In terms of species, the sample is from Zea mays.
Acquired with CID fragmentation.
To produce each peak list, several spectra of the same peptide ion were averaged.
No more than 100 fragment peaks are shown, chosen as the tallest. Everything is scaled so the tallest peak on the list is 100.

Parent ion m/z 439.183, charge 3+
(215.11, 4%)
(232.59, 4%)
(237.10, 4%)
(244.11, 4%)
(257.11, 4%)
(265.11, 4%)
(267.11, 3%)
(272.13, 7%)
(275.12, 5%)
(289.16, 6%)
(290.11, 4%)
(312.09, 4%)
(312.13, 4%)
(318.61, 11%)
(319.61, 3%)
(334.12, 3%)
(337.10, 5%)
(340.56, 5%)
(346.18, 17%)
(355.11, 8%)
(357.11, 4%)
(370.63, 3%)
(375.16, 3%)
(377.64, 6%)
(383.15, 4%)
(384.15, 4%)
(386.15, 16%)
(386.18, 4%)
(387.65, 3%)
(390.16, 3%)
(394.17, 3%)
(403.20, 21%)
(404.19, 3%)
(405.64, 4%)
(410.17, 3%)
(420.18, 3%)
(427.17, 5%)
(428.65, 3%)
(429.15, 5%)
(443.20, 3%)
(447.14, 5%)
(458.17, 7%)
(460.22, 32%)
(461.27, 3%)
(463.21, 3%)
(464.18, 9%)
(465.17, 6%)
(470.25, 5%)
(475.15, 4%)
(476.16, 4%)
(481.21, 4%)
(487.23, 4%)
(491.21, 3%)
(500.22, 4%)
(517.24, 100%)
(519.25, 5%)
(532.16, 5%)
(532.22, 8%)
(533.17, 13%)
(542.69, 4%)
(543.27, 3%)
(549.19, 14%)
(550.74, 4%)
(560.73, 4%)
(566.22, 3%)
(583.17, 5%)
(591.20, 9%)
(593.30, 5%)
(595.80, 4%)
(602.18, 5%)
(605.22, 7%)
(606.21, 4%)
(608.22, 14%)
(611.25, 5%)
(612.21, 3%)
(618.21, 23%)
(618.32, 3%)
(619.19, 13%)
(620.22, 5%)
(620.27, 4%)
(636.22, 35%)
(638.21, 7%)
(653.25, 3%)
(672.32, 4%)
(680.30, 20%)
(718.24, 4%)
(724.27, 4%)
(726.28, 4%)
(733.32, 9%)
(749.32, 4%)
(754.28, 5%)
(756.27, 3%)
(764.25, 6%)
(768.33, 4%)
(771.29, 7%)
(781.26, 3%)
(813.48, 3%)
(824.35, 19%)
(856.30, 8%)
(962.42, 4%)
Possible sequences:
1. C[+57.0215]GHHGSYGGGGGGR (prob. 99%)
Modified residues: carbamidomethylation on C1
Elemental formula: C51H74N22O18S
Calculated mass: 1314.5272 Da
Stretches of unproven order: C1-H3, G13-R14
Fragment matches: 517.24 y_7 | 636.22 b_6 | 460.22 y_6 | 618.21 b_6-H2O | 403.20 y_5 | 680.30 y_8 | 824.35 y_10 | 346.18 y_4 | 608.22 a_6 | 549.19 b_5 | 318.61 b_6 2+ | 856.30 b_8 | 355.11 b_3 | 272.13 y_3-NH3 | 289.16 y_3 | 337.10 b_3-H2O | 275.12 int HH | 542.69 b_12 2+ | 500.22 y_7-NH3 | 749.32 y_9-H2O | 481.21 y_11 2+ | 215.11 y_2-NH3 | 781.26 b_7-H2O | 428.65 b_8 2+ | 375.16 y_9-H2O 2+ | 443.20 y_6-NH3